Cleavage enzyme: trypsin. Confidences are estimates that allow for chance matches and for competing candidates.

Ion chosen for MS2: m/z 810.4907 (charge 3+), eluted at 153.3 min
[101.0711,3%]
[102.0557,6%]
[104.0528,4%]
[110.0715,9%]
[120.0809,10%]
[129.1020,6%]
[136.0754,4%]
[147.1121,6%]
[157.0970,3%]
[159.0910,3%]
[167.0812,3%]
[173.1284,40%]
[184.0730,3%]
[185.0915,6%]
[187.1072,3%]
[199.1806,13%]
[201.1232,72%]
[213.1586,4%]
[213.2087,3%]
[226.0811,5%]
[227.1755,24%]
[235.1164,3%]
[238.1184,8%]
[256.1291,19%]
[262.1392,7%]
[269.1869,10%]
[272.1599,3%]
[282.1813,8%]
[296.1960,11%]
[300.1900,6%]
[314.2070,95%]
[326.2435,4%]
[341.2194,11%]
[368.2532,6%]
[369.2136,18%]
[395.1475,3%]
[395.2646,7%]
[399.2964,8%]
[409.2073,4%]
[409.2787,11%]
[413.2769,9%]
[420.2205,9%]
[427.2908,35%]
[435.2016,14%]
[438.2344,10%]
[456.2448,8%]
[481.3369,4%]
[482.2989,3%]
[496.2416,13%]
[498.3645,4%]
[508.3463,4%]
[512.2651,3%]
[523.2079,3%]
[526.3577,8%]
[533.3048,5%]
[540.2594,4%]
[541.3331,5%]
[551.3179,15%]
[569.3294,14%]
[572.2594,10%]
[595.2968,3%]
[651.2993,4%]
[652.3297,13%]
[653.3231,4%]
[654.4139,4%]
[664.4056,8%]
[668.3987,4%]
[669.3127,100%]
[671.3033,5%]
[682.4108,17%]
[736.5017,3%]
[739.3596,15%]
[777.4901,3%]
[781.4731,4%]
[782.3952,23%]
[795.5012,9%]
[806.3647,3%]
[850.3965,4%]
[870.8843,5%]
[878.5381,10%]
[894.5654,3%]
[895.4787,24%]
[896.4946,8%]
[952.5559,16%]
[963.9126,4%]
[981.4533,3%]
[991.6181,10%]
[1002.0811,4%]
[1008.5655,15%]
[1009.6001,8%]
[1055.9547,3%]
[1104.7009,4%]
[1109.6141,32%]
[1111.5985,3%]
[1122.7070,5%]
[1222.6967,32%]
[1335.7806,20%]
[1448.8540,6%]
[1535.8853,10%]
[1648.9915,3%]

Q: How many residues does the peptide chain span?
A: 22 residues in total.

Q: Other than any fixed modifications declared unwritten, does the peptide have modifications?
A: Yep: carbamidomethylation on C20.

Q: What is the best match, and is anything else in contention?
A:
#1 SLLLVPSALSLLLTLLLPHC[Carbamidomethyl]QK	0.99

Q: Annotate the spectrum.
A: Q immonium at 101.0711, H immonium at 110.0715, y1-H2O at 129.1020, y1 at 147.1121, int PS-CO at 157.0970, int PS-H2O at 167.0812, a2 at 173.1284, int PS at 185.0915, int LL-CO at 199.1806, b2 at 201.1232, int LV at 213.1586, int LL at 227.1755, int PH at 235.1164, int PSA-H2O at 238.1184, int PSA at 256.1291, int SAL at 272.1599, b3-H2O at 296.1960, b3 at 314.2070, int LLV at 326.2435, int PSAL at 369.2136, int PHC[Carbamidomethyl] at 395.1475, a4 at 399.2964, b4-H2O at 409.2787, b4 at 427.2908, y3 at 435.2016, int PSALS at 456.2448, a5 at 498.3645, b5-H2O at 508.3463, int PHC[Carbamidomethyl]Q at 523.2079, b5 at 526.3577, int PSALSL at 569.3294, y4 at 572.2594, y11^2+ at 668.3987, y5 at 669.3127, b8 at 781.4731, y6 at 782.3952, b9 at 894.5654, y7 at 895.4787, y17^2+ at 952.5559, y18^2+ at 1002.0811, y8 at 1008.5655, y9 at 1109.6141, y10 at 1222.6967, y11 at 1335.7806, y12 at 1448.8540, y13 at 1535.8853, y14 at 1648.9915
Likely also present: MTVAHMWFDNQIHEADTTENQSGVSFDK, charge 4, m/z 810.36; its peaks: y2 at 262.1392, y3 at 409.2073, y4 at 496.2416, b5 at 540.2594, y6 at 652.3297, b6 at 671.3033, y7 at 739.3596